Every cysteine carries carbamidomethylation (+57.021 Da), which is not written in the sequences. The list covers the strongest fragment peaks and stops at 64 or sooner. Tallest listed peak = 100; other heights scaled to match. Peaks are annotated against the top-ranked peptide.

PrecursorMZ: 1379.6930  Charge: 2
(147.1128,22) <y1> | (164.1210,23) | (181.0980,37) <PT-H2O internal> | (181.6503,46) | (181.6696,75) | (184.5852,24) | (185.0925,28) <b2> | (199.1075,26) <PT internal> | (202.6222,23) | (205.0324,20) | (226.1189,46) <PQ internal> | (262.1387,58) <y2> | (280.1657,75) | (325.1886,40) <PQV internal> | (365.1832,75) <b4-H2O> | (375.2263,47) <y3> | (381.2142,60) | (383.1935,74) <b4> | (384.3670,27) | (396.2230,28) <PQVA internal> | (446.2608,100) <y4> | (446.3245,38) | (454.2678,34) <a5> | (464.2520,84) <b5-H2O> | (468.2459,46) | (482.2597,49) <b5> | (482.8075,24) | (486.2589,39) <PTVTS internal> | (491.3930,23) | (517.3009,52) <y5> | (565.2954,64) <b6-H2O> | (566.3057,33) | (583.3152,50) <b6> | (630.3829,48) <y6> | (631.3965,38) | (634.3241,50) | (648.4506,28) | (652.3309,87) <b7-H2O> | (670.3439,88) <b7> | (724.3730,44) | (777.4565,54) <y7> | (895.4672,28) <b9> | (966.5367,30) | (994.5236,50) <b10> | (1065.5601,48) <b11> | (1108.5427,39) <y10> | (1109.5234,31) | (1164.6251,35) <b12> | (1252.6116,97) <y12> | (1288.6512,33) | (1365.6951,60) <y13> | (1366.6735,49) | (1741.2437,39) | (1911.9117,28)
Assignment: PSPTVTSPQVAVNDIGSSEDFLAAIDK
Assignment confidence: 99%
Next best: -
PTMs: none | Theoretical neutral mass: 2757.3709 Da | Bonds covered: 19 of 26 | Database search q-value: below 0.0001 | From protein: Small ribosomal subunit protein bS1 (rpsA, P9WH43) | Organism: Mycobacterium tuberculosis | Observed mass: 2757.371 Da

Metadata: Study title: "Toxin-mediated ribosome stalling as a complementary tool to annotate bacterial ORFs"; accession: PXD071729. The sample comes from Mycobacterium tuberculosis H37Rv. Proteins were subjected to digestion with trypsin. MS/MS acquired on Orbitrap Eclipse.